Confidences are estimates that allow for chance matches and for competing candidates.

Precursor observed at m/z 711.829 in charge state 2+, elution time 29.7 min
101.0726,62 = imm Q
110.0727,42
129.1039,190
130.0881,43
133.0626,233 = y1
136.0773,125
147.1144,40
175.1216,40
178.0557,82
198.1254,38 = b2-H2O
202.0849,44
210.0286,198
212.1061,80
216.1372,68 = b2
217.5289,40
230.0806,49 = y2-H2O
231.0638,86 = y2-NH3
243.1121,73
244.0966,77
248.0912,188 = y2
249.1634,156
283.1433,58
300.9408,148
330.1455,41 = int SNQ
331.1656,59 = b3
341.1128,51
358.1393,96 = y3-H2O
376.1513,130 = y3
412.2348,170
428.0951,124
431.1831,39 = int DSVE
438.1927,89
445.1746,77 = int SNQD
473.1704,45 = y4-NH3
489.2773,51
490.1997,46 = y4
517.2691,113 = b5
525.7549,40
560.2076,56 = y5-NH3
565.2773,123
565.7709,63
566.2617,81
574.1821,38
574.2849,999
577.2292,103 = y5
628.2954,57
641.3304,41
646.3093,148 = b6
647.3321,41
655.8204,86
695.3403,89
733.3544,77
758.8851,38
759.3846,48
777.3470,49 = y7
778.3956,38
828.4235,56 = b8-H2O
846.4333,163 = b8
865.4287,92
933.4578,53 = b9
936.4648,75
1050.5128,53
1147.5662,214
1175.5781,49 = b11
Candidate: SKDSVESLSNQDN
Match probability: 99%
Next best: none found
Share of listed intensity explained: 33%
Bonds covered: 9 of 12
Termini: one end was not made by the enzyme
Stretches of unproven order: S1-K2, S4-V5, S7-L8

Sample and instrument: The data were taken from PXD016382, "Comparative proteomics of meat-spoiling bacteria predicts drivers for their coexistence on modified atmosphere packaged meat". The sample: material: bacterial cells; medium: meat simulation medium; time: exponential growth phase. Proteins were proteolysed with trypsin. Fragment spectra were generated by HCD and measured on Q Exactive HF-X.